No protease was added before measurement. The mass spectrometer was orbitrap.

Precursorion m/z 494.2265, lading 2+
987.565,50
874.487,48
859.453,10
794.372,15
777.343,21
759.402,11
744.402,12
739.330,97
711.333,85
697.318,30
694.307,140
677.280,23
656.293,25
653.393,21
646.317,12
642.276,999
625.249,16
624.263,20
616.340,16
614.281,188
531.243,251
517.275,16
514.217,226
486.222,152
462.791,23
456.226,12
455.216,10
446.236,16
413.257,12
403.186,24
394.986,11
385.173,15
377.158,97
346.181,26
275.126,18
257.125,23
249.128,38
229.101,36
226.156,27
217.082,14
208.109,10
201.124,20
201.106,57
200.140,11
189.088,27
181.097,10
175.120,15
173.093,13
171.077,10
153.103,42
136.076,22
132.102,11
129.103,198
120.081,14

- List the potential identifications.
  [-17.0265]-QQHHQPMV
How sure: 0.98
Not ruled out: none

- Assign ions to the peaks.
  249.128 (y2) | 346.181 (y3) | 377.158 (b3) | 514.217 (b4) | 642.276 (b5) | 739.330 (b6) | 456.226 (y4-H2O) | 624.263 (b5-H2O) | 625.249 (b5-NH3) | 486.222 (a4) | 614.281 (a5) | 711.333 (a6) | 201.106 (int(PM-CO)) | 229.101 (int(PM)) | 275.126 (int(HH)) | 403.186 (int(QHH)) | 531.243 (int(QHHQ))

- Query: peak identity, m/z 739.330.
  The signal at m/z 739.330 is annotated b6: the first 6 residues (QQHHQP), charge 1+.